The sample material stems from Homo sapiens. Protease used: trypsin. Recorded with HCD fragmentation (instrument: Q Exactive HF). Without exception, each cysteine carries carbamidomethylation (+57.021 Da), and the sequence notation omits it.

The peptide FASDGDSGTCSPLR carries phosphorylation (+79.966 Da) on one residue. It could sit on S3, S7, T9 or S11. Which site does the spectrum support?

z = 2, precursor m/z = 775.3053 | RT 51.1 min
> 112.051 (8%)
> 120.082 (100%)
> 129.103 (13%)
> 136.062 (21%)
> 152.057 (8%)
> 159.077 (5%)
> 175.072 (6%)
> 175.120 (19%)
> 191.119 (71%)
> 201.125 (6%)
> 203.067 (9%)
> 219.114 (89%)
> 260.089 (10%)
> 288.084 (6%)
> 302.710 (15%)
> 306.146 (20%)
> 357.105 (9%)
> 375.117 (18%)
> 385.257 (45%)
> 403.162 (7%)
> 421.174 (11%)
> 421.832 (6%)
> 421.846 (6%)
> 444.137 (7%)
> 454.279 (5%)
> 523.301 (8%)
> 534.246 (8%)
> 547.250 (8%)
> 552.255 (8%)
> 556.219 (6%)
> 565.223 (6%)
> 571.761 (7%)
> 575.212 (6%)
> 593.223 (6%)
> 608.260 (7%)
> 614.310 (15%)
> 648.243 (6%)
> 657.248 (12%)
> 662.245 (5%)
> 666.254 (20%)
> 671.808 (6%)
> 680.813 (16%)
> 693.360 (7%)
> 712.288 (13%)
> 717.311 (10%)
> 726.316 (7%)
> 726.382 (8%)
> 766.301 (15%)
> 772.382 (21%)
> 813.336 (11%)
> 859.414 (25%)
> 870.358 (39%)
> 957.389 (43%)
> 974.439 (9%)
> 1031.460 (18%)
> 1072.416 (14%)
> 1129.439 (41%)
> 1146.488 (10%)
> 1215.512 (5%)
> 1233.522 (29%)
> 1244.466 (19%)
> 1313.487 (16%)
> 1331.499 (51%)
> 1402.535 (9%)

Looking at y4 at 552.255 and y5 at 712.288, the match is with S11, not with T9. ion(s): y5 at 712.288, y6 at 813.336 and y7 at 870.358 | fits: S11 | does not fit: S7. It is S11, and not S3, that fits y7 at 870.358, y8 at 957.389 and y10 at 1129.439. The residue carrying it is S11: FASDGDSGTCS(ph)PLR.

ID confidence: almost certain, 99%
Marked peaks:
m/z 120.082: immonium F
m/z 159.077: internal AS
m/z 175.072: internal SD-CO
m/z 175.120: y1
m/z 191.119: a2
m/z 203.067: internal SD
m/z 219.114: b2
m/z 260.089: internal SDG
m/z 288.084: internal DGD
m/z 306.146: b3
m/z 375.117: internal SDGD
m/z 385.257: y3
m/z 403.162: b4-H2O
m/z 421.174: b4
m/z 454.279: y4-H3PO4
m/z 534.246: y4-H2O
m/z 552.255: y4
m/z 556.219: y10-H2O^2
m/z 565.223: y10^2
m/z 575.212: b6-H2O
m/z 593.223: b6
m/z 614.310: y5-H3PO4
m/z 657.248: y12-H2O^2
m/z 662.245: b7-H2O
m/z 666.254: y12^2
m/z 712.288: y5
m/z 726.316: parent-H3PO4^2
m/z 766.301: parent-H2O^2
m/z 772.382: y7-H3PO4
m/z 813.336: y6
m/z 859.414: y8-H3PO4
m/z 870.358: y7
m/z 957.389: y8
m/z 974.439: y9-H3PO4
m/z 1031.460: y10-H3PO4
m/z 1072.416: y9
m/z 1129.439: y10
m/z 1146.488: y11-H3PO4
m/z 1233.522: y12-H3PO4
m/z 1244.466: y11
m/z 1313.487: y12-H2O
m/z 1331.499: y12
m/z 1402.535: y13